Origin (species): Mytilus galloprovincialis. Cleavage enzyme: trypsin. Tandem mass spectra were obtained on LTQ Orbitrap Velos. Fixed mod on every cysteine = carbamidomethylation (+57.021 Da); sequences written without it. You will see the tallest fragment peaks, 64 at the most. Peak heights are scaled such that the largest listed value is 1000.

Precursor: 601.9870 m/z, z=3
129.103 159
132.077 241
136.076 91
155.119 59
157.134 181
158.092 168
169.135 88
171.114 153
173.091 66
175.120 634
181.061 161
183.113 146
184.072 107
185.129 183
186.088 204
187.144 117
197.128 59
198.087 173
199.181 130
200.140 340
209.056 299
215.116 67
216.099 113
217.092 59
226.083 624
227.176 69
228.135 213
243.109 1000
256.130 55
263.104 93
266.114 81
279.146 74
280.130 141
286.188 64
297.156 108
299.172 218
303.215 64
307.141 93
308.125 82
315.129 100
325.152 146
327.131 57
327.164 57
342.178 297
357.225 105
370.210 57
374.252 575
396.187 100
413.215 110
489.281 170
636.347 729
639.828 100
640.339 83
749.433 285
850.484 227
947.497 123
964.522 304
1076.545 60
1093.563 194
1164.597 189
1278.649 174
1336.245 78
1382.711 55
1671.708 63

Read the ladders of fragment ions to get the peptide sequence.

At charge 3+, a precursor m/z of 601.9870 gives a neutral mass of 1802.939 Da.

Stepping through the y ions from the C-terminus, beginning from water plus a proton (19.018):
y1 175.120: +156.102 = R
y2 303.215: +128.095 = K
y3 374.252: +71.037 = A
y4 489.281: +115.029 = D
y5 636.347: +147.066 = F
y6 749.433: +113.086 = L/I
y7 850.484: +101.051 = T
y8 964.522: +114.038 = N
y9 1093.563: +129.041 = E
y10 1164.597: +71.034 = A
y11 1278.649: +114.052 = N
From the final y ion to the whole peptide (MH+): 525.30 = unidentified residues

In the b series, reading runs from the N-terminus and begins at a proton (1.007):
b2 243.109: +242.102 = possibly N + Q
b3 342.178: +99.069 = V
b4 413.215: +71.037 = A
b6 640.339: +227.124 = possibly A + R, or L/I + N, or Q + V

From b 413.215, y 1278.649 and the neutral mass: 113.09 = L/I

So far the sequence reads (242.102 Da)VALNAENTLFDAKR, with masses in place of the unread parts. Mass does not tell L from I, so L stands for either.

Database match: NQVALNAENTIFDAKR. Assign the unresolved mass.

242.102: NQ, 242.102 by calculation
Peptide mass: 1802.928 Da (calculated).

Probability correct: 0.99
Explained peaks:
y1 175.120
y2 303.215
y3 374.252
y4 489.281
y5 636.347
y6 749.433
y7 850.484
y8 964.522
y9 1093.563
y10 1164.597
y11 1278.649
y11^2 639.828
b2 243.109
b3 342.178
b4 413.215
b6 640.339
y1-17 158.092
y2-17 286.188
y3-17 357.225
y8-17 947.497
y9-17 1076.545
b2-17 226.083
b3-17 325.152
b4-17 396.187
a2 215.116
int. AL-28 157.134
int. VA 171.114
int. AL 185.129
int. NA 186.088
int. NT-18 198.087
int. AK 200.140
int. NT 216.099
int. QV 228.135
int. FD 263.104
int. QVA 299.172
int. NAE 315.129
int. ALNA 370.210